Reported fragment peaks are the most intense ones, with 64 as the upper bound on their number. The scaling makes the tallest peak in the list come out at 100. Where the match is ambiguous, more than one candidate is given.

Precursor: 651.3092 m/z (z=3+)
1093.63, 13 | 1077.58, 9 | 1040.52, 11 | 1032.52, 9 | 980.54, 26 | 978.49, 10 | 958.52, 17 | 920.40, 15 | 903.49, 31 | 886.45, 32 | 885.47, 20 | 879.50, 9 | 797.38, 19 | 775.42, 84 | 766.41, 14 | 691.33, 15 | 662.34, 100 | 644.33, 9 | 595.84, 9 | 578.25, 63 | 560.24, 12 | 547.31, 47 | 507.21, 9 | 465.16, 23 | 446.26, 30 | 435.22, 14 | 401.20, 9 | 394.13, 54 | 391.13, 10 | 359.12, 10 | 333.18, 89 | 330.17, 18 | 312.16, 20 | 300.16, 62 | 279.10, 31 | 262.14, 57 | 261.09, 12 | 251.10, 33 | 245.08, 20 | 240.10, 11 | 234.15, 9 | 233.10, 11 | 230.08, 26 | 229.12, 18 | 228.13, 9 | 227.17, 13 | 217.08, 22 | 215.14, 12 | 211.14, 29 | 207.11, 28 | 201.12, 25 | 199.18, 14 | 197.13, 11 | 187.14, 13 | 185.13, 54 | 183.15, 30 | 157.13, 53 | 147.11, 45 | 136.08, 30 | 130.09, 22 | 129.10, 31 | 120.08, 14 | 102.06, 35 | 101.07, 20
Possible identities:
* LADYDINDEQLDTIADK (0.99)
Calculated monoisotopic mass: 1950.9058 Da | Matched intensity: 80% | From protein: Probable NADH-dependent butanol dehydrogenase 1 (yugJ, O05239) | Position in protein: 345-361 | Measured neutral mass: 1950.906 Da
Peaks accounted for: 662.34 is y6; 333.18 is y3; 775.42 is y7; 578.25 is b5; 300.16 is b3; 262.14 is y2; 185.13 is b2; 394.13 is internal DYD; 157.13 is a2; 547.31 is y5; 147.11 is y1; 102.06 is Imm-E; 251.10 is internal DY-28; 886.45 is y8-17; 903.49 is y8; 129.10 is y1-18; 279.10 is internal DY; 136.08 is Imm-Y; 446.26 is y4; 230.08 is internal ND; 201.12 is internal DI-28; 465.16 is internal ADYD; 130.09 is y1-17; 217.08 is internal DT; 245.08 is internal DE; 885.47 is y8-18; 312.16 is internal LDT-18; 101.07 is Imm-Q; 330.17 is internal LDT; 229.12 is internal DI; 691.33 is b6; 920.40 is b8; 187.14 is internal TI-28; 215.14 is internal TI; 560.24 is b5-18; 197.13 is internal TI-18; 359.12 is internal NDE; 228.13 is internal IN; 644.33 is y6-18; 401.20 is internal DTIA; 507.21 is internal DYDI; 1032.52 is y9

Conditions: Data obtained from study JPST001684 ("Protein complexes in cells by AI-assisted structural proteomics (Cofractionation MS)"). Species: Bacillus subtilis subsp. subtilis str. 168. The sample: strain: 168. Digestion protease: trypsin. MS/MS acquired on Q Exactive.